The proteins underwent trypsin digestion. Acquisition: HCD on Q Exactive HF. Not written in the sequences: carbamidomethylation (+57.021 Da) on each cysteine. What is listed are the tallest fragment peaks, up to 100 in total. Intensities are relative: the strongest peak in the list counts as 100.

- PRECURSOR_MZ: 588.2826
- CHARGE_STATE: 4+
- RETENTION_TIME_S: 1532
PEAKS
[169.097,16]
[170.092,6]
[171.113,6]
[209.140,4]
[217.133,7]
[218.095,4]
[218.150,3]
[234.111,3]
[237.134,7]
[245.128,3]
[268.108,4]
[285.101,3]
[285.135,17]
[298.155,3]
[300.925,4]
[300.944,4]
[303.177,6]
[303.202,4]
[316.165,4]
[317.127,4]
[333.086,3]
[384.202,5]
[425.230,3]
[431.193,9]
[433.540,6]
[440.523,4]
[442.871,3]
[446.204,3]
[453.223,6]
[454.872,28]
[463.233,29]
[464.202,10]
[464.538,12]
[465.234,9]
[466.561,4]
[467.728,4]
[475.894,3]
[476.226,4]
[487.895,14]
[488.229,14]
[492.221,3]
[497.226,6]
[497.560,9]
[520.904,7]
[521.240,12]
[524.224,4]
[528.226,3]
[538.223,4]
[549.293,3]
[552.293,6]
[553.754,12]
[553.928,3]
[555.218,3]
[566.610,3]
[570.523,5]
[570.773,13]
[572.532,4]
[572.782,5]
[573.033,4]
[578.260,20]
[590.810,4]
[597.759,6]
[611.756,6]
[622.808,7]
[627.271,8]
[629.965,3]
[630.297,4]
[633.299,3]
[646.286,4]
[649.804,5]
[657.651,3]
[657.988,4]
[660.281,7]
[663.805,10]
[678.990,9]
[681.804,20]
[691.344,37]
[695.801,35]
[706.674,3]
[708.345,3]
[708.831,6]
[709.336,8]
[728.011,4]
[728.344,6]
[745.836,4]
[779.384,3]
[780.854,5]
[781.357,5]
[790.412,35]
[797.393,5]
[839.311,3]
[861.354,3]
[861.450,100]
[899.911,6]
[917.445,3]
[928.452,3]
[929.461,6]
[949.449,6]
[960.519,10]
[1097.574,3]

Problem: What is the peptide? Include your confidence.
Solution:
  APFHVSSAHGDM[Oxidation]HVAVIDCGVK (prob. 0.99)

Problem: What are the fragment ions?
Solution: {"169.10": "b(2)", "171.11": "int. VA", "209.14": "int. HV-28", "217.13": "int. PF-28", "237.13": "int. HV", "245.13": "int. PF", "285.10": "int. M[Oxidation]H", "285.14": "int. FH", "298.16": "b(3)-18", "303.20": "y(3)", "316.17": "b(3)", "317.13": "int. CGV", "333.09": "int. DCG", "384.20": "int. FHV", "425.23": "a(4)", "446.20": "y(4)-17", "453.22": "b(4)", "463.23": "y(4)", "464.20": "b(13)^3", "464.54": "b(13)^3 iso1", "467.73": "b(9)^2", "497.23": "b(14)^3", "497.56": "b(14)^3 iso1", "520.90": "b(15)^3", "521.24": "b(15)^3 iso1", "549.29": "y(10)^2", "552.29": "b(5)", "553.75": "b(11)^2", "553.93": "b(16)^3", "570.52": "y(21)^4", "570.77": "y(21)^4 iso1", "578.26": "y(5)", "590.81": "y(11)-64^2", "622.81": "y(11)^2", "627.27": "b(12)^2", "629.97": "b(18)^3", "630.30": "b(18)^3 iso1", "633.30": "y(18)^3", "678.99": "y(19)^3", "691.34": "y(6)", "695.80": "b(13)^2", "708.35": "b(7)-18", "708.83": "y(13)^2", "709.34": "y(13)^2 iso1", "728.01": "y(20)^3", "728.34": "y(20)^3 iso1", "779.38": "b(8)-18", "780.85": "b(15)^2", "781.36": "b(15)^2 iso1", "790.41": "y(7)", "797.39": "b(8)", "861.45": "y(8)", "899.91": "y(17)^2", "917.45": "y(18)-64^2", "949.45": "y(18)^2", "960.52": "y(9)", "1097.57": "y(10)"}